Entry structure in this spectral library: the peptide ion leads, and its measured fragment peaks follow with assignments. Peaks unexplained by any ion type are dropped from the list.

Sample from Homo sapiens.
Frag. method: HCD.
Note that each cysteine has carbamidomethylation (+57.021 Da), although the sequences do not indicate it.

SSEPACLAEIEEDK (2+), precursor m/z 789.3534
(129.102,5%) y1-H2O|(130.086,2%) y1-NH3|(133.043,3%) imm(C(cam))|(141.102,13%) PA-CO internal|(147.076,6%) a2
(147.113,7%) y1|(157.061,25%) b2-H2O|(169.097,17%) PA internal|(175.071,10%) b2|(209.092,2%) EP-H2O internal
(227.102,3%) EP internal|(232.074,2%) AC internal|(246.127,3%) CL-CO internal|(262.139,18%) y2|(274.121,3%) CL internal
(286.103,31%) b3-H2O|(304.114,7%) b3|(314.169,2%) LAE internal|(329.127,23%) PAC internal|(345.159,6%) ACL internal
(372.175,2%) EIE internal|(373.170,8%) y3-H2O|(383.154,3%) b4-H2O|(391.182,9%) y3|(442.211,9%) PACL internal
(444.207,2%) a5|(454.189,2%) b5-H2O|(472.202,6%) b5|(502.214,3%) y4-H2O|(513.251,2%) PACLA internal
(520.224,21%) y4|(553.753,7%) y9++|(614.225,3%) b6-H2O|(633.308,21%) y5|(637.798,100%) y11++
(642.292,9%) PACLAE internal|(744.339,2%) y6-H2O|(745.316,2%) b7|(762.350,24%) y6|(833.387,56%) y7
(946.470,30%) y8|(1106.500,44%) y9|(1177.531,20%) y10|(1274.592,68%) y11
Est. probability: 99%

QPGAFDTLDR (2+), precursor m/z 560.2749
(112.086,4%) imm(R-NH3)|(120.081,25%) imm(F)|(129.065,6%) GA internal|(155.081,3%) PG internal|(158.092,6%) y1-NH3
(175.119,60%) y1|(199.071,2%) DT-H2O internal|(208.107,61%) b2-H2O|(209.091,53%) b2-NH3|(215.139,2%) TL internal
(217.081,2%) DT internal|(226.118,4%) b2|(235.107,2%) FD-CO internal|(263.101,6%) FD internal|(266.113,10%) b3-NH3
(273.118,7%) y2-NH3|(290.144,10%) y2|(301.152,1%) y5-H2O++|(336.165,2%) b4-H2O|(337.150,32%) b4-NH3
(364.150,3%) FDT internal|(374.683,5%) y6-H2O++|(386.200,2%) y3-NH3|(403.228,8%) y3|(496.244,3%) y9++
(504.276,59%) y4|(551.269,100%) precursor-H2O++|(598.261,9%) b6-H2O|(601.293,8%) y5-H2O|(619.303,54%) y5
(699.307,4%) b7-H2O|(748.360,3%) y6-H2O|(749.351,3%) y6-NH3|(766.371,53%) y6|(837.411,7%) y7
(894.430,55%) y8|(927.417,10%) b9-H2O
Est. probability: 99%

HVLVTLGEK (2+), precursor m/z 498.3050
(110.073,51%) imm(H)|(129.104,10%) y1-H2O|(130.089,7%) y1-NH3|(147.115,12%) y1|(185.168,2%) VL-CO internal
(187.074,1%) GE internal|(209.143,77%) a2|(213.163,2%) VL internal|(215.143,1%) TL internal|(237.138,61%) b2
(258.150,4%) y2-H2O|(276.160,6%) y2|(296.200,1%) LVT-H2O internal|(314.212,2%) LVT internal|(333.182,17%) y3
(350.224,7%) b3|(401.212,1%) TLGE internal|(421.301,1%) a4|(446.270,10%) y4|(449.294,7%) b4
(529.308,1%) y5-H2O|(532.333,5%) b5-H2O|(547.317,20%) y5|(550.344,2%) b5|(645.419,2%) b6-H2O
(646.387,15%) y6|(663.428,2%) b6|(720.455,4%) b7|(741.461,3%) y7-H2O|(759.472,100%) y7
(849.501,5%) b8|(858.544,31%) y8
Est. probability: 90%

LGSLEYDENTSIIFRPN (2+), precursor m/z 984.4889
(136.076,40%) imm(Y)|(171.113,43%) b2|(230.113,35%) y2|(240.133,58%) b3-H2O|(258.145,63%) b3
(330.168,9%) SLE internal|(386.215,42%) y3|(387.187,32%) GSLE internal|(482.263,10%) b5-H2O|(500.274,12%) b5
(533.285,76%) y4|(646.367,98%) y5|(846.480,55%) y7|(1061.572,52%) y9|(1190.617,67%) y10
(1288.606,43%) y11-NH3|(1305.634,97%) y11|(1451.683,30%) y12-NH3|(1468.702,100%) y12|(1597.741,41%) y13
Est. probability: 99%